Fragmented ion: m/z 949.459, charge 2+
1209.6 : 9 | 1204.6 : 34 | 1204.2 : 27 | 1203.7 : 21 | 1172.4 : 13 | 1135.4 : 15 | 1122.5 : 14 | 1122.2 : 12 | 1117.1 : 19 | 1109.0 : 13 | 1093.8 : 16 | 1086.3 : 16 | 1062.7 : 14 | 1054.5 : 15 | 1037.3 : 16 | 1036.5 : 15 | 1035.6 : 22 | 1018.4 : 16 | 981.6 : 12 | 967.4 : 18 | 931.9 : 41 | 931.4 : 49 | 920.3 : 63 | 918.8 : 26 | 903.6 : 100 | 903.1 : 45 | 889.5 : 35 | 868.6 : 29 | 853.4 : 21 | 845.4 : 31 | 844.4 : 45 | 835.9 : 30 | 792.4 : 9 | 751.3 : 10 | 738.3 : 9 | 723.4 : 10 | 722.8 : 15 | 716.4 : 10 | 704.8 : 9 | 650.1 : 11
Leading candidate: DISLMEFMSPPLSMATK
Reliability: 90%
Molecular formula: C83H136N18O26S3; Calculated mass: 1896.9035 Da; Intensity explained: 19%; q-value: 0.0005; Protein: Putative RNA-binding protein involved in heterochromatin assembly (NRP1, P32770); Protein's organism: Saccharomyces cerevisiae; Residues the ladder does not order: D1-E6, P10-K17
Marked peaks:
  844.4 y8
  845.4 y8 13C
  931.4 y9
  967.4 b8
  1054.5 b9
  1062.7 y10
  1209.6 y11

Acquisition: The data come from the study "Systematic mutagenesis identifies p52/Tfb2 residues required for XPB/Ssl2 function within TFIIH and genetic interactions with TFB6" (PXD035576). The material is from Saccharomyces cerevisiae. Sample conditions: material: Rad3-protein A immunoprecipitate (TFIIH) from whole-cell extract; medium: CSM minus leucine; extract: IgG pull-down, TEV elution, trypsin digest. Enzyme: trypsin. Instrument used: Orbitrap Eclipse. Fragments were measured at unit resolution, so match them within 0.5 m/z.